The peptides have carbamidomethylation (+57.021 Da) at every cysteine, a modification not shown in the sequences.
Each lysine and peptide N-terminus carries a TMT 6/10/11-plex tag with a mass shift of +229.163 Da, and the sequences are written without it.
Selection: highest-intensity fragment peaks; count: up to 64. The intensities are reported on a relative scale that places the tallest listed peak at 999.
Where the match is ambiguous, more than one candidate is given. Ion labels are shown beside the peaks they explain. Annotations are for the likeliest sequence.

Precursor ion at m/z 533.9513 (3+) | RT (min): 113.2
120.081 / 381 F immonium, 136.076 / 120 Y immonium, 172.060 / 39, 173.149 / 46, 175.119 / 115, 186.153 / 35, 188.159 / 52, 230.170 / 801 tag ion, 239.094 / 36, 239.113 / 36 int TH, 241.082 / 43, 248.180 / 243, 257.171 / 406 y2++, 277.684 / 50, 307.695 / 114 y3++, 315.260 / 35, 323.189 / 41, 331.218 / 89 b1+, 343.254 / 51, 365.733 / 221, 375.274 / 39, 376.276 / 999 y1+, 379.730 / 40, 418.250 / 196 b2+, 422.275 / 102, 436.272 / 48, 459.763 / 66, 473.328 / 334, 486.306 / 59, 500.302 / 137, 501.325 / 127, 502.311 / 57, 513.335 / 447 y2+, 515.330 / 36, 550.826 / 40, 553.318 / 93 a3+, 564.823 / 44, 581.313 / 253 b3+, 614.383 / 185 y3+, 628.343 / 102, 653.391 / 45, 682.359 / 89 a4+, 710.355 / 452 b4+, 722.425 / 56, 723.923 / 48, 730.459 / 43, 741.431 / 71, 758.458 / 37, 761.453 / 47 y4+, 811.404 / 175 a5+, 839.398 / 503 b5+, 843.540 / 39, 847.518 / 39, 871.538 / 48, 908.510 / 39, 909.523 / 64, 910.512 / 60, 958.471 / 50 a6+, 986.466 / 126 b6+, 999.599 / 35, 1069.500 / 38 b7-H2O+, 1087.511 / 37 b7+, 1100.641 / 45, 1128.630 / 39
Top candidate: TSYEEFTHK (confidence 0.99)
Modifications: only the fixed ones | Theoretical neutral mass: 1598.8346 Da | Precursor error: -1.6 ppm | Share of listed intensity explained: 66% | Neutral mass: 1598.832 Da

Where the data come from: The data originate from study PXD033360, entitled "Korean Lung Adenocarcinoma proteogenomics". The sample is from Homo sapiens. Sample conditions: material: lung tissue; clinical group: never-smoker lung adenocarcinoma without EGFR or ALK alteration; extract: tryptic peptides, high-pH reversed-phase fraction, global proteome; fraction: 10. The digestion used trypsin. MS/MS on Q Exactive, fragmentation by HCD.